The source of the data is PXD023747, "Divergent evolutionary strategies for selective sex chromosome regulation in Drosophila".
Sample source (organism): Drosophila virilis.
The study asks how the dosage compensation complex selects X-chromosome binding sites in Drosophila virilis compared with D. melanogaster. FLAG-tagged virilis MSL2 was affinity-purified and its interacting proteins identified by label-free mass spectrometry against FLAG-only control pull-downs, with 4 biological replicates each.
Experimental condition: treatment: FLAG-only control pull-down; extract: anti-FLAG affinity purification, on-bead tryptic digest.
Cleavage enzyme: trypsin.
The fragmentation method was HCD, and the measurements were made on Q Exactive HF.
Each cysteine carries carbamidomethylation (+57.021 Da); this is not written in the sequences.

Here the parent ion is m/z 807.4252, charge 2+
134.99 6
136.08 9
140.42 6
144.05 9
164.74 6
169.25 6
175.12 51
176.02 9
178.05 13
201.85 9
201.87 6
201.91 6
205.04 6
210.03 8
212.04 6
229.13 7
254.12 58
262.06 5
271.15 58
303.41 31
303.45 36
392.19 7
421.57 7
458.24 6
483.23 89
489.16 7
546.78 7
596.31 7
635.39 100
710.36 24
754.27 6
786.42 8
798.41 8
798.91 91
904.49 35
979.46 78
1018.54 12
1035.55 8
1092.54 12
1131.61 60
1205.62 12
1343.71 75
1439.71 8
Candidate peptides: {"NRPDLNPGDLLYAR": "99%"}
Elemental formula: C70H112N22O22
Error: +2.3 ppm
Share of listed intensity explained: 79%
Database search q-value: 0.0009
Protein: Exosome complex component RRP40 (Dvir\GJ22758, B4LVK2)
Observed mass: 1612.836 Da
Residues the ladder does not order: N1-R2, P3-D4, P7-D9, Y12-A13
Fragment assignments:
134.99 6 n/a
136.08 9 Imm-Y
140.42 6 n/a
144.05 9 n/a
164.74 6 n/a
169.25 6 n/a
175.12 51 y1
176.02 9 n/a
178.05 13 n/a
201.85 9 n/a
201.87 6 n/a
201.91 6 n/a
205.04 6 n/a
210.03 8 n/a
212.04 6 n/a
229.13 7 y2-NH3
254.12 58 b2-NH3
262.06 5 n/a
271.15 58 b2
303.41 31 n/a
303.45 36 n/a
392.19 7 y3-NH3
421.57 7 n/a
458.24 6 n/a
483.23 89 b4
489.16 7 n/a
546.78 7 b10(2+)
596.31 7 b5
635.39 100 y5
710.36 24 b6
754.27 6 n/a
786.42 8 n/a
798.41 8 prec-H2O(2+)
798.91 91 prec-NH3(2+)
904.49 35 y8
979.46 78 b9
1018.54 12 y9
1035.55 8 n/a
1092.54 12 b10
1131.61 60 y10
1205.62 12 b11
1343.71 75 y12
1439.71 8 b13